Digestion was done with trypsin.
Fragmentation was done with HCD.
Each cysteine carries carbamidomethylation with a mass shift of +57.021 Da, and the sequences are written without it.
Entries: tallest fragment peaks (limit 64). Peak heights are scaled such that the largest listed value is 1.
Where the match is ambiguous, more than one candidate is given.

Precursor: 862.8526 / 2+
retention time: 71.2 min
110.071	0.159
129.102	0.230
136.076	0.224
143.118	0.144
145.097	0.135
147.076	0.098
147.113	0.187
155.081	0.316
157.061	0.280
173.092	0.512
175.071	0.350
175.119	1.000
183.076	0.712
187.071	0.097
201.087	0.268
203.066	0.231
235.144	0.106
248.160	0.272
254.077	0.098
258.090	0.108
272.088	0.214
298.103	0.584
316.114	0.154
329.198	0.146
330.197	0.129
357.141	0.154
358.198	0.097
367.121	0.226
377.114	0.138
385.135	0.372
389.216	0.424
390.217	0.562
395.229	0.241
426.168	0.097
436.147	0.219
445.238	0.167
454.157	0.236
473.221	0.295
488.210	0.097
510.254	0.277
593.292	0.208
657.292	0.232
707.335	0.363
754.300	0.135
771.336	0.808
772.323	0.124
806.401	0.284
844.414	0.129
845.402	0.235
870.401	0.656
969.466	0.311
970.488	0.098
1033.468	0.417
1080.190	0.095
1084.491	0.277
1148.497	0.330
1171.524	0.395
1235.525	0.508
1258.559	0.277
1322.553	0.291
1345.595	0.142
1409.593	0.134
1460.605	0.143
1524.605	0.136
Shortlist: {"EADSSSDYVNM(ox)DFTK": 0.99}
Modified residues: oxidation on M11; Calculated mass: 1723.6883 Da; Error: +1.4 ppm; Share of listed intensity explained: 65%; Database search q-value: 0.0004; Precursor neutral mass: 1723.691 Da; Residues whose order the peaks leave open: E1-A2
Matched peaks:
y1: 147.113
y2: 248.160
y3: 395.229
y4: 510.254
y5: 657.292
y6: 771.336
y7: 870.401
y8: 1033.468
y9: 1148.497
y10: 1235.525
y11: 1322.553
y12: 1409.593
y13: 1524.605
b2: 201.087
b3: 316.114
y1-H2O: 129.102
y5-CH4SO: 593.292
y6-CH4SO: 707.335
y6-NH3: 754.300
y7-CH4SO: 806.401
y8-CH4SO: 969.466
y9-CH4SO: 1084.491
y10-CH4SO: 1171.524
y11-CH4SO: 1258.559
y12-CH4SO: 1345.595
b2-H2O: 183.076
b3-H2O: 298.103
b4-H2O: 385.135
a2: 173.092
internal-SS-CO: 147.076
internal-SS-H2O: 157.061
internal-SS: 175.071
internal-AD: 187.071
internal-DS: 203.066
internal-NM(ox)D: 377.114
immonium Y: 136.076